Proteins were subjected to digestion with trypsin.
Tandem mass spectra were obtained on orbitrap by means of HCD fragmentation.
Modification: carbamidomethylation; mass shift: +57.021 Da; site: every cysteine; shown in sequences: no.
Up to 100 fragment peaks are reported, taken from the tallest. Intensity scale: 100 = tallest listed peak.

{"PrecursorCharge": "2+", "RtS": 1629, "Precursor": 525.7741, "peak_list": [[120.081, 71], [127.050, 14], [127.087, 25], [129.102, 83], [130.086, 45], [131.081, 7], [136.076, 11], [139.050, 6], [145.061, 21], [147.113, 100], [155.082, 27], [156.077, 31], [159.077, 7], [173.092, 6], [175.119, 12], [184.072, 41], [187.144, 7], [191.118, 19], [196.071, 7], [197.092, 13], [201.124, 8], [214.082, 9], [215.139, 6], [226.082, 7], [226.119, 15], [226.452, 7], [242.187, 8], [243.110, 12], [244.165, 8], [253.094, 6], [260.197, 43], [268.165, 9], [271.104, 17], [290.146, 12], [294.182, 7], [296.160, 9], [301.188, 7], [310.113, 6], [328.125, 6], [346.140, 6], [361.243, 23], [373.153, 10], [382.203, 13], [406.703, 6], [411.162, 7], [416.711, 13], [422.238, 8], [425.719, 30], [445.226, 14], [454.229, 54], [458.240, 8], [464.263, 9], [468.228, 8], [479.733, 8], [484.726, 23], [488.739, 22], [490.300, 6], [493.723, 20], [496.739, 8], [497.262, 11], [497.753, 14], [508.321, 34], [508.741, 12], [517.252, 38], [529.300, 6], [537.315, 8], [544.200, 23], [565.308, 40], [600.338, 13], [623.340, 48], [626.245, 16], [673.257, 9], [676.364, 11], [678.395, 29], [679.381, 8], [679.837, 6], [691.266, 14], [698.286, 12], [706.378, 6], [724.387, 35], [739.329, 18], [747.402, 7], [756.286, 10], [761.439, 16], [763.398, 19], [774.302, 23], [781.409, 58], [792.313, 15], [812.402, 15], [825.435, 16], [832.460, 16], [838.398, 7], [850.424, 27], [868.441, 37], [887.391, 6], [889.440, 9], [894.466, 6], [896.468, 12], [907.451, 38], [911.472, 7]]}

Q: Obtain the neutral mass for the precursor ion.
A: Evaluating 2 × (m/z − 1.00728) gives 1049.534 Da.

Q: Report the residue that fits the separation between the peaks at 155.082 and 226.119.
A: With a residue mass of 71.037, alanine (A) matches the gap of 71.037.

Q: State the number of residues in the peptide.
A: The peptide has 10 residues.

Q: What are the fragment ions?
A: y(1) (175.119), y(4) (464.263), y(5) (565.308), y(6) (678.395), y(7) (825.435), y(8) (896.468), y(9)++ (497.262), b(2) (155.082), b(3) (226.119), b(4) (373.153), b(5)-CH4SO (422.238), b(5)-H2O (468.228), a(2) (127.087), imm F (120.081)

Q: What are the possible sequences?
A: GPAM[Oxidation]ITAFAR - confident, 99%